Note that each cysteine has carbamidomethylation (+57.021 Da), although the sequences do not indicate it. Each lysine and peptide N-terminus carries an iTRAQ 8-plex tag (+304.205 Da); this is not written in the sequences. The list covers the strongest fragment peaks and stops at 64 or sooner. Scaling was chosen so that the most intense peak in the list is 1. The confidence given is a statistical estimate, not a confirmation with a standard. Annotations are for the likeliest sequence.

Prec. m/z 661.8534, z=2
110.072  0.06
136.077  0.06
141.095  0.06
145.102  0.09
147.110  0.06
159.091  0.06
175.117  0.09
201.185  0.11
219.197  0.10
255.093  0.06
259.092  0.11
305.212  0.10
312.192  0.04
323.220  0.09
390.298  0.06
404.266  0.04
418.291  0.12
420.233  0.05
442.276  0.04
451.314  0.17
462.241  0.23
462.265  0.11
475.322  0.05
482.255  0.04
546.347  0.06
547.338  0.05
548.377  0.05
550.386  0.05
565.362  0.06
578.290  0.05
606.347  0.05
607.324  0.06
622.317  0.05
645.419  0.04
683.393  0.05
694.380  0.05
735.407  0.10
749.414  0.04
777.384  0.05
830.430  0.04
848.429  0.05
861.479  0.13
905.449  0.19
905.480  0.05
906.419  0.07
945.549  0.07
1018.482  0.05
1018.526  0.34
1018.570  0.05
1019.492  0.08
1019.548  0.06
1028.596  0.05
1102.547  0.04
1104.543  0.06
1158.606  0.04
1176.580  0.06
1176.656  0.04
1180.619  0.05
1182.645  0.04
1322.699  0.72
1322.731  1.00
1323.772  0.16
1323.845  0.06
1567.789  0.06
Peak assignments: 175.12 y1 | 462.24 y3 | 777.38 y6 | 848.43 y7 | 905.45 y8 | 418.29 b1 | 475.32 b2 | 546.35 b3 | 861.48 b6 | 830.43 y7-H2O | 390.30 a1 | 1322.73 prec | 159.09 immonium W | 305.21 whole tag
Leading candidate: LGASLDWTR - 99%
Modifications: only the fixed ones
Calculated mass: 1321.7297 Da
Precursor error: -28.3 ppm
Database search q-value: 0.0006
Residues whose order the peaks leave open: S4-D6, W7-T8

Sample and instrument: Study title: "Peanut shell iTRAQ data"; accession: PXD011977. Biological source: Arachis hypogaea. Sample details: run type: fraction series; material: shell; extract: high-pH reversed-phase peptide fraction; itraq channels: mixed treatment conditions. Proteins were subjected to digestion with trypsin. Spectra from TripleTOF 5600.